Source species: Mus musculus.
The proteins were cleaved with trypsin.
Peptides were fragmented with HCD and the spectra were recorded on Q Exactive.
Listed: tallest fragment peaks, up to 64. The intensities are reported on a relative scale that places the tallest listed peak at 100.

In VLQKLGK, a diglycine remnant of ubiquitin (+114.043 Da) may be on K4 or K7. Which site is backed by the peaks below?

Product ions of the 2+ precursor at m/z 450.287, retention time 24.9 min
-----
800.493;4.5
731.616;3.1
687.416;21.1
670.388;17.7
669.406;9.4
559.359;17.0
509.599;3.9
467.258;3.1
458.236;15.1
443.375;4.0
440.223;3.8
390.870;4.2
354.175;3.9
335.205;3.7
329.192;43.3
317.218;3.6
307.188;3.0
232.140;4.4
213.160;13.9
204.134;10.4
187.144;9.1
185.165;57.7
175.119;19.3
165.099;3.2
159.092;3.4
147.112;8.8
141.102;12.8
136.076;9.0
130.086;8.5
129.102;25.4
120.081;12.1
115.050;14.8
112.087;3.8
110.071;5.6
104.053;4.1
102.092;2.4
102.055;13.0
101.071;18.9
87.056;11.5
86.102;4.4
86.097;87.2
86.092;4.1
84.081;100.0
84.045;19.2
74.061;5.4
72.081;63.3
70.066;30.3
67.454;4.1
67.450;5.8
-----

The location is K4: VLQK[+114.0429]LGK. On the basis of y1 at 147.112, y2 at 204.134 and y3 at 317.218, the site that fits is K4, not K7.

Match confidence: near certain
Ions assigned:
- imm(V), 72.081
- imm(Q-17), 84.045
- imm(K-17), 84.081
- imm(L/I), 86.097
- imm(Q), 101.071
- y1-18, 129.102
- y1-17, 130.086
- y1, 147.112
- a2, 185.165
- y2, 204.134
- b2, 213.160
- y3, 317.218
- y4, 559.359
- y5-17, 670.388
- y5, 687.416
- y6, 800.493